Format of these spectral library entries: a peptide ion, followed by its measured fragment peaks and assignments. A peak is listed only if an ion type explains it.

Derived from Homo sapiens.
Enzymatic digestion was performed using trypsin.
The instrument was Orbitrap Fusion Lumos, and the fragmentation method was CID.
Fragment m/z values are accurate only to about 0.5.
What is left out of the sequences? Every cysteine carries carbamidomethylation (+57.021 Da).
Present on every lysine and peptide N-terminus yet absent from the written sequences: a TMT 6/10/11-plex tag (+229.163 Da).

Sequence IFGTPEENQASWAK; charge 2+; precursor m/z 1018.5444
1388.64   999 "y(10)+"
1009.66   387 "precursor-H2O++"
648.41   385 "b(4)+"
1245.67   210 "b(9)+"
1117.60   208 "b(8)+"
547.35   200 "b(3)+"
720.48   196 "y(4)+"
620.28   193 "a(4)+"
919.58   175 "y(6)+"
1003.41   169 "b(7)+"
447.23   164 "y(2)+"
1316.63   159 "b(10)+"
1660.78   149 "b(13)+"
1033.57   138 "y(7)+"
490.45   118 "b(2)+"
1693.71   117 "y(13)+"
633.37   114 "y(3)+"
1546.74   109 "y(12)+"
1694.82   104 "y(13)+ 13C"
1217.60   89 "a(9)+"
ID confidence: 99%

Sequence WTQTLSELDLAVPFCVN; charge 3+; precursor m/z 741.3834
794.03   999 "b(12)++"
636.29   728 "y(5)+"
708.90   344 "b(10)++"
859.46   231 "b(5)+"
1045.62   221 "b(16)++"
594.82   211 "b(8)++"
1586.81   160 "b(12)+"
652.36   158 "b(9)++"
806.37   115 "y(7)+"
735.35   102 "y(6)+"
637.25   79 "y(5)+ 13C"
1303.65   62 "b(9)+"
1075.53   56 "b(7)+"
643.34   54 "b(9)-H2O++"
718.27   52 "y(6)-NH3+"
1587.87   52 "b(12)+ 13C"
700.03   41 "b(10)-H2O++"
860.33   38 "b(5)+ 13C"
645.28   34 "b(3)+"
946.52   33 "b(6)+"
1034.46   31 "y(9)+"
919.45   30 "y(8)+"
996.05   29 "b(15)++"
1487.74   27 "b(11)+"
719.30   26 "y(6)-NH3+ 13C"
784.92   20 "b(12)-H2O++"
618.26   20 "y(5)-H2O+"
807.42   16 "y(7)+ 13C"
ID confidence: 99%

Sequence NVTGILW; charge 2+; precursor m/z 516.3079
827.54   999 "b(6)+"
714.46   579 "b(5)+"
318.17   346 "y(2)+"
205.08   321 "y(1)+"
507.39   158 "precursor-H2O++"
188.04   149 "y(1)-NH3+"
431.28   50 "y(3)+"
828.61   42 "b(6)+ 13C"
488.27   23 "y(4)+"
715.50   23 "b(5)+ 13C"
443.29   20 "b(2)+"
ID confidence: 99%